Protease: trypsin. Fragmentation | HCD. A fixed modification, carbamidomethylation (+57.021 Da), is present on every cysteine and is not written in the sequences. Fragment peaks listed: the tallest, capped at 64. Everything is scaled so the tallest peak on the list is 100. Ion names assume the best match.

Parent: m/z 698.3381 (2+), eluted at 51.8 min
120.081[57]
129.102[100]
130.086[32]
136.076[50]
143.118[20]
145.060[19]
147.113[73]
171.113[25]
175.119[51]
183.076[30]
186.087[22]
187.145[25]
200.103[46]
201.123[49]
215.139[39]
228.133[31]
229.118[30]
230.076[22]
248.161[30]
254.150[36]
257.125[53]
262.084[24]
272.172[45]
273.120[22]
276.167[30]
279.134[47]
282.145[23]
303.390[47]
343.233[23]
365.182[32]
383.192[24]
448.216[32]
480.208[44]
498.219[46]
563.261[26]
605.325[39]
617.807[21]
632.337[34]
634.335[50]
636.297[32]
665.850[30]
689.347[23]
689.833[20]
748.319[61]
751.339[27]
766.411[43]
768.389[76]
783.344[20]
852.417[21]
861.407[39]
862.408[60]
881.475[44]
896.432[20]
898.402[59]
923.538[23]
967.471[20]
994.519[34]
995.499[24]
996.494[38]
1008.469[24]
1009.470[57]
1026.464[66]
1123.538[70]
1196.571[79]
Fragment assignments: 120.081 [imm(F)], 129.102 [y1-H2O], 130.086 [y1-NH3], 145.060 [b2], 147.113 [y1], 273.120 [b3], 617.807 [y10-NH3++], 689.833 [precursor-NH3++], 766.411 [y6], 994.519 [y8]
Candidate peptides:
1. SGQEDIFKETNK (90%)
Modified residues: none | Elemental formula: C59H94N16O23 | Monoisotopic mass: 1394.6678 Da | Explained intensity: 17% | Bond coverage: 5 of 11 | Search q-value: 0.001 | Precursor neutral mass: 1394.662 Da | Residues whose order the peaks leave open: S1-G2, D5-I6, F7-N11